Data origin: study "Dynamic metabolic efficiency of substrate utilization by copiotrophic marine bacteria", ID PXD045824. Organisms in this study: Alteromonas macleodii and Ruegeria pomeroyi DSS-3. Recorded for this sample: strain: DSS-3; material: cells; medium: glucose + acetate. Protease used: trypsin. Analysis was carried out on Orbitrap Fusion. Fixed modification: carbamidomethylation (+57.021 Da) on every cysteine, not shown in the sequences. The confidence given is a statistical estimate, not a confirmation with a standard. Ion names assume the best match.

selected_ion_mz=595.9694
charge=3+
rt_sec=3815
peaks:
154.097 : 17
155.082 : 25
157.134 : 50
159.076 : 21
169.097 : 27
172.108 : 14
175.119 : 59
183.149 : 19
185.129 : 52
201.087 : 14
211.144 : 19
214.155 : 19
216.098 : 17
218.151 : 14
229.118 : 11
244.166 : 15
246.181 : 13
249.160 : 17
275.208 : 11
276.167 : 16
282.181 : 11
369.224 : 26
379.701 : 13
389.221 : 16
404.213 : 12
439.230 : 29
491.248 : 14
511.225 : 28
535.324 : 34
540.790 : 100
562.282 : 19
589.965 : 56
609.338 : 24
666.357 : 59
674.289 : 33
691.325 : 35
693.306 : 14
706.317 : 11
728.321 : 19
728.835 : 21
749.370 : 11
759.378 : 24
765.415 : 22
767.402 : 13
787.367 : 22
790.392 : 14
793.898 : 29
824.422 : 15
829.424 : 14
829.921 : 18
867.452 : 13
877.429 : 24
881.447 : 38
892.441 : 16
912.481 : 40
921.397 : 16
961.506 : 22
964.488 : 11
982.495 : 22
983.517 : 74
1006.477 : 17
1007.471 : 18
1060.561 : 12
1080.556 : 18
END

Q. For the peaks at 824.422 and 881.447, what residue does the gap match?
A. A residue mass of 57.021, that of glycine (G), matches the observed gap of 57.025.

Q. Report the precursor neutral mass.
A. It comes to 1784.886 Da, via (m/z − 1.00728) × 3.

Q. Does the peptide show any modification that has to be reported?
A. No, none.

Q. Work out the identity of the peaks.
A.
175.119: y1
276.167: y2
439.230: y3
609.338: y5
666.357: y6
767.402: y7
824.422: y8
881.447: y9
982.495: y10
793.898: y15++
829.424: y16++
964.488: y10-H2O
511.225: b5-NH3
674.289: b6-NH3
787.367: b7-NH3
172.108: a2
589.965: prec-H2O+++
216.098: internal TGG
829.921: y16++ isotope

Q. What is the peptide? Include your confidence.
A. QAGDRYITGGTGGLYTR
P(correct): 0.99
Also possible: n/a

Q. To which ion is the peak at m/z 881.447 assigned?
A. The peak at m/z 881.447 is assigned to y9, which represents the last 9 residues (GGTGGLYTR), charge 1+.

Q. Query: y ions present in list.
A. y1, y2, y3, y5, y6, y7, y8, y9, y10, y15 and y16.

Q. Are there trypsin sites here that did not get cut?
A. 1 skipped, after R5.

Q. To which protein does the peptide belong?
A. EthD domain-containing protein (SPOA0343, Q5LKN8, Ruegeria pomeroyi), residues 177 to 193.